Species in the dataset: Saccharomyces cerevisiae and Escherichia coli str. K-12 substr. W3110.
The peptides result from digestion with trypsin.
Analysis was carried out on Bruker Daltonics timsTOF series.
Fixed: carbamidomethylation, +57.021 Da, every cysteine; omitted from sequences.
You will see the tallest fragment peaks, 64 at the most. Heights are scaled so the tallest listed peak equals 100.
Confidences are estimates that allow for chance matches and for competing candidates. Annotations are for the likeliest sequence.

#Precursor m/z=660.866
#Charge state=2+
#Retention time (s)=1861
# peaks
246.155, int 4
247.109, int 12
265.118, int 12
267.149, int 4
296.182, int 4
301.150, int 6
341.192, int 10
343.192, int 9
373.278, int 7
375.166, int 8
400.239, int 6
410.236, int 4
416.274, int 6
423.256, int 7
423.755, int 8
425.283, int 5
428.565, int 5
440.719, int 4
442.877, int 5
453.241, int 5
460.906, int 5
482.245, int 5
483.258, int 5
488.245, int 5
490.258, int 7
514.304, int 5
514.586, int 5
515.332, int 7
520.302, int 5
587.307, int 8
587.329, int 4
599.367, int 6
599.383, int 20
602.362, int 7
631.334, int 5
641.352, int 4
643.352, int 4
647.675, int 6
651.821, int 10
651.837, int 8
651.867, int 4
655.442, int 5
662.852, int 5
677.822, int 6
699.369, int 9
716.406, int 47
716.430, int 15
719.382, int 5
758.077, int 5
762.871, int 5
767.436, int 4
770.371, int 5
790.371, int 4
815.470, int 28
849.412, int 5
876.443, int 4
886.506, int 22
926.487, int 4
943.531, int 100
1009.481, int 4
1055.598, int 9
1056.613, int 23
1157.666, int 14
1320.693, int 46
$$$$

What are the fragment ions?
  247.109 b2-H2O
  265.118 b2
  301.150 VNS internal
  488.245 b5-H2O
  515.332 y4
  520.302 y10-NH3^2+
  587.329 b6-H2O
  602.362 y5
  651.867 precursor-H2O^2+
  699.369 y6-NH3
  716.406 y6
  719.382 b7
  815.470 y7
  886.506 y8
  943.531 y9
  1056.613 y10
  1157.666 y11

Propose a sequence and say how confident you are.
* YTLGAVNSVIQR	99%

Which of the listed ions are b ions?
b2 and b7.

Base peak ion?
The m/z 943.531 peak is y9, meaning the last 9 residues (GAVNSVIQR), charge 1+.

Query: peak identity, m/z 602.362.
Ion y5 is the peak at m/z 602.362: the last 5 residues (SVIQR), charge 1+.

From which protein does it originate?
Cystathionine beta-lyase MetC (metC, P06721, Escherichia coli), residues 19 to 30.